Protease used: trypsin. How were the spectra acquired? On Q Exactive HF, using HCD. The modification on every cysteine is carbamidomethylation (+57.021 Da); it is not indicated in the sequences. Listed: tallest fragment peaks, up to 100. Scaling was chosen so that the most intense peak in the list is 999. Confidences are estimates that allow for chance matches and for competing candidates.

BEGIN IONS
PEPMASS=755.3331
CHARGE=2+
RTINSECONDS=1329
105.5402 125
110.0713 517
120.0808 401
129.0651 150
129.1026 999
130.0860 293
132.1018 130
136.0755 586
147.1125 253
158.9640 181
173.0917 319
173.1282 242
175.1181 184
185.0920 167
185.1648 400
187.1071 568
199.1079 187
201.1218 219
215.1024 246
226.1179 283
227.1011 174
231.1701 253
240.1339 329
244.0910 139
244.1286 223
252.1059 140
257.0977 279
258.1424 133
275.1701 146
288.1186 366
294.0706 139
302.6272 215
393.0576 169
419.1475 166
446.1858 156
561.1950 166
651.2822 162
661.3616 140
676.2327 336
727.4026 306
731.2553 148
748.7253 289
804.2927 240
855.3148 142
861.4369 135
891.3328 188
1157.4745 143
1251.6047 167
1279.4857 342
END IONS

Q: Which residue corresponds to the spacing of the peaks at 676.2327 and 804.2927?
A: The observed gap, 128.0600, agrees with the residue mass of glutamine (Q), 128.0586.

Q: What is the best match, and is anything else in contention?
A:
1. DKSDDDQSTTADVL (99%)

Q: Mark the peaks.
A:
| m/z | ion |
|---|---|
| 132.10 | y1 |
| 226.12 | b2-18 |
| 227.10 | b2-17 |
| 231.17 | y2 |
| 244.13 | b2 |
| 446.19 | b4 |
| 676.23 | b6 |
| 804.29 | b7 |
| 891.33 | b8 |
| 1279.49 | b12 |